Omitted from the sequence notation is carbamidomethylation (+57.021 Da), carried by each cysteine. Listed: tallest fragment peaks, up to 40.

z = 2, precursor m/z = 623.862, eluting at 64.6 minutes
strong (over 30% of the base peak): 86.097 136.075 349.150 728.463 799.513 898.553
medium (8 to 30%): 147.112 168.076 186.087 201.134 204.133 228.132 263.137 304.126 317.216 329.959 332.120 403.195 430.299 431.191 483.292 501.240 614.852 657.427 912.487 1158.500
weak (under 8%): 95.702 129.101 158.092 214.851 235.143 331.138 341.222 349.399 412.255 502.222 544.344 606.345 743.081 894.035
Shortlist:
#1 QGYVAALNILGK: near certain, 99%
Elemental formula: C57H95N15O16 | Theoretical neutral mass: 1245.7081 Da | Explained intensity: 63% | Backbone bonds with an ion: 9 of 11
Fragment ions:
ion	m/z
y7	728.46
imm. Y	136.08
b3	349.15
imm. L/I	86.10
y6	657.43
internal-YV	263.14
b4-NH3	431.19
b2	186.09
y3	317.22
y2	204.13
b2-H2O	168.08
precursor-H2O^2	614.85
internal-LN	228.13
y1	147.11
b3-NH3	332.12
b9-H2O	912.49
y4	430.30
b5-H2O	501.24
y5	544.34
y1-H2O	129.10
b5-NH3	502.22
internal-ALNI	412.26
b3-H2O	331.14
internal-YV-CO	235.14
a2	158.09

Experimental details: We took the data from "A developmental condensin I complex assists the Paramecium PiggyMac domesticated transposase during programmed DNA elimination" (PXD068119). The analysed material came from Paramecium tetraurelia. The study asks how the Paramecium PiggyMac (Pgm) domesticated transposase and its PgmL partners are targeted during programmed DNA elimination. Proximity labelling proteomes of Pgm and PgmL4a revealed condensin I subunits, and immunoprecipitations of a developmental condensin tested its physical links to the cleavage machinery. enzyme=trypsin. Instrument for these spectra: timsTOF Pro 2.